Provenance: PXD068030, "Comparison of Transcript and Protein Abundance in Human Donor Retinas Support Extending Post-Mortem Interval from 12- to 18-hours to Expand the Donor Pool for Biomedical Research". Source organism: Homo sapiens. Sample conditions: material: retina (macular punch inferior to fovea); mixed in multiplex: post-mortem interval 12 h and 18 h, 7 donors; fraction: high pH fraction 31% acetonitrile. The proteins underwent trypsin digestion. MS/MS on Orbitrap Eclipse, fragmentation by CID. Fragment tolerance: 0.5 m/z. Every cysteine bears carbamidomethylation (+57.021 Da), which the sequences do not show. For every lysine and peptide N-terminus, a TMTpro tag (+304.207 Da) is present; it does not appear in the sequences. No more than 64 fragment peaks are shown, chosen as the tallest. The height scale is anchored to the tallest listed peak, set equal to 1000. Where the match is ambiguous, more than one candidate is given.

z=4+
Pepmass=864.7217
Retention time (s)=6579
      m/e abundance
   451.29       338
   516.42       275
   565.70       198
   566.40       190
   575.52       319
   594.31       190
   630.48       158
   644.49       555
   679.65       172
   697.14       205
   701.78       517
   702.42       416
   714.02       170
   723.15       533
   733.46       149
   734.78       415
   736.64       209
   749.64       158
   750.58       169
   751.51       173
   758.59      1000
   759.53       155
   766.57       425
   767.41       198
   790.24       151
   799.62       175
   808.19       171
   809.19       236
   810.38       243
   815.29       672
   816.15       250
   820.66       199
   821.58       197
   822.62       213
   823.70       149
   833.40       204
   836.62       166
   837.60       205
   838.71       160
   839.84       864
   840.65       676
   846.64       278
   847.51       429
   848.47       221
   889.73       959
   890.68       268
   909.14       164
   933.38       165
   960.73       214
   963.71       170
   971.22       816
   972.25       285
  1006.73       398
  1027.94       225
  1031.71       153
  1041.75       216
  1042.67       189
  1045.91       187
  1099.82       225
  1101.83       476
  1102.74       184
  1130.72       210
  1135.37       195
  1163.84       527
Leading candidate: LATVTGIAVGADAAYVFEDPFNIHDLK
Match probability: 0.99
Other candidates: none in contention
Mods: only the fixed ones | Formula: C147[13C]14H249N33[15N]4O46 | Precursor error: -1.6 ppm | Intensity explained: 42% | Backbone bonds with an ion: 11 of 26 | From protein: ATP-dependent 6-phosphofructokinase, liver type (PFKL, P17858) | Protein positions: 579-605 | Taxon: Homo sapiens | Peptide ends: one end was not made by the enzyme | Residues the ladder does not order: L1-G6, D12-A13, Y15-F17, E18-D19, P20-L26
Ions assigned: 451.29: y(1), 644.49: y(8)^2, 723.15: b(13)^2, 758.59: b(14)^2, 766.57: y(10)^2, 839.84: b(15)^2 or y(11)^2, 847.51: b(6), 848.47: b(6) 13C, 889.73: b(16)^2 or y(22)^3, 960.73: b(7), 971.22: y(13)^2, 1006.73: y(14)^2, 1031.71: b(8), 1099.82: y(16)^2, 1130.72: b(9), 1135.37: y(17)^2, 1163.84: y(18)^2